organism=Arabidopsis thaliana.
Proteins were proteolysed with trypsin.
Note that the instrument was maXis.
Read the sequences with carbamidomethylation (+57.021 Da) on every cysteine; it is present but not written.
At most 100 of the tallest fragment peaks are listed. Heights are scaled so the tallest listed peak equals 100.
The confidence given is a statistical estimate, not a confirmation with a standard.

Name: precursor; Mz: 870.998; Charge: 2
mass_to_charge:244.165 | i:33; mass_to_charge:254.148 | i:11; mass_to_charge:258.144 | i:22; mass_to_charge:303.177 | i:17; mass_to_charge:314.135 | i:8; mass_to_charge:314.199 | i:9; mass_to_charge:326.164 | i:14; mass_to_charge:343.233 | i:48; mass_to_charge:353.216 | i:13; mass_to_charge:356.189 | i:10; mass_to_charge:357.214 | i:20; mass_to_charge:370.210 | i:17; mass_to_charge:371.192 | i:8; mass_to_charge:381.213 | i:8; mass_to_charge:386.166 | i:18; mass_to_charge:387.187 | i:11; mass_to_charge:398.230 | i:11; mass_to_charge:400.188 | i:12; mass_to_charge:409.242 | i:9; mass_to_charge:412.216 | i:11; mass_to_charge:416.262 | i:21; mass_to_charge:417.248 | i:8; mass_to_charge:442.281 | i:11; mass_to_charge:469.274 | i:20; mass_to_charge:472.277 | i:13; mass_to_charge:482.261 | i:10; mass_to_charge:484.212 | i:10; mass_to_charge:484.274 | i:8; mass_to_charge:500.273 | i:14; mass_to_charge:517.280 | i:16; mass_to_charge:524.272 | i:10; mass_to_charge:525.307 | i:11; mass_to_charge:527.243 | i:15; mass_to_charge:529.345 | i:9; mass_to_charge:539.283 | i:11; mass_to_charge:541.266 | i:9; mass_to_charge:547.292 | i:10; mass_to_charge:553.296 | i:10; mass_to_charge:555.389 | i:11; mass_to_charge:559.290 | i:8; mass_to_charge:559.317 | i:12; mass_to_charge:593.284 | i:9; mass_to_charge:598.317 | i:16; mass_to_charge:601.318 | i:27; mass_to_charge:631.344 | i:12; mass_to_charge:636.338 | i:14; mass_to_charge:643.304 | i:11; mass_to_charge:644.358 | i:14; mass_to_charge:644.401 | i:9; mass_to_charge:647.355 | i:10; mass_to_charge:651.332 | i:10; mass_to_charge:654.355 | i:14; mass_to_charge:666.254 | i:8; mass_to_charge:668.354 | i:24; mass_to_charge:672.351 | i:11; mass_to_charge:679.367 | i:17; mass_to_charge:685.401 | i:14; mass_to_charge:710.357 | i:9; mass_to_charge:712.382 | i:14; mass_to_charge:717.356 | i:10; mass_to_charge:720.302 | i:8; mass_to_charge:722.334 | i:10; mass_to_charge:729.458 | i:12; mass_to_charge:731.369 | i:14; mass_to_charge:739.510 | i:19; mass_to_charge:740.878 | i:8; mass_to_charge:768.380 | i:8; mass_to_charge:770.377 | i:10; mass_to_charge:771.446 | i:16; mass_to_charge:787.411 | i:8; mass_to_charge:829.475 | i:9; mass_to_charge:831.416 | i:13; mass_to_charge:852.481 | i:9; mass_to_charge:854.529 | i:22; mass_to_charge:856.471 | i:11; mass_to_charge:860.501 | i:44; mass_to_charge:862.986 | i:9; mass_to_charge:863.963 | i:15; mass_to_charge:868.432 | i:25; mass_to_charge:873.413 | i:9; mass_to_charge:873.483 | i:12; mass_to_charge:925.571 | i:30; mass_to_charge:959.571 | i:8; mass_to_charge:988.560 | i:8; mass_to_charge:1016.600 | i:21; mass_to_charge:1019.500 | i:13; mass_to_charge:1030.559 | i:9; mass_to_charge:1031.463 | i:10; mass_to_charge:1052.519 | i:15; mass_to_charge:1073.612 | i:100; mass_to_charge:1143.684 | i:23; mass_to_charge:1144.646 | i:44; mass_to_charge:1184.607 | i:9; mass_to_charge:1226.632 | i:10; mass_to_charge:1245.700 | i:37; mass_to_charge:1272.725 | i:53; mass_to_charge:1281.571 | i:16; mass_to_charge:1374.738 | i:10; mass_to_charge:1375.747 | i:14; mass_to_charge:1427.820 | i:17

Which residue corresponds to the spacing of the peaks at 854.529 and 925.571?
The spacing comes out at 71.042. That corresponds to alanine (A), residue mass 71.037.

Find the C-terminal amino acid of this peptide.
K, lysine.

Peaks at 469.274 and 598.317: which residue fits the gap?
gap=129.043; residue=glutamate (E); residue mass=129.043

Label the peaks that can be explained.
| m/z | ion |
|---|---|
| 244.165 | y2 |
| 343.233 | y3 |
| 370.210 | b4 |
| 469.274 | b5 |
| 555.389 | y5 |
| 598.317 | b6 |
| 739.510 | y7 |
| 771.446 | y15 2+ |
| 854.529 | y8 |
| 925.571 | y9 |
| 1143.684 | y11 |
| 1272.725 | y12 |

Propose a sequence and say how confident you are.
AQLGVEAFAN[Deamidated]ALLVVPK, probability 99%

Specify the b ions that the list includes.
b4, b5 and b6.

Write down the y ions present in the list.
y2, y3, y5, y7, y8, y9, y11, y12 and y15.

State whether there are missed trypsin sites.
No.

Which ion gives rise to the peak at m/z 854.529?
Peak m/z 854.529 -> y8: the last 8 residues (NALLVVPK), charge 1+.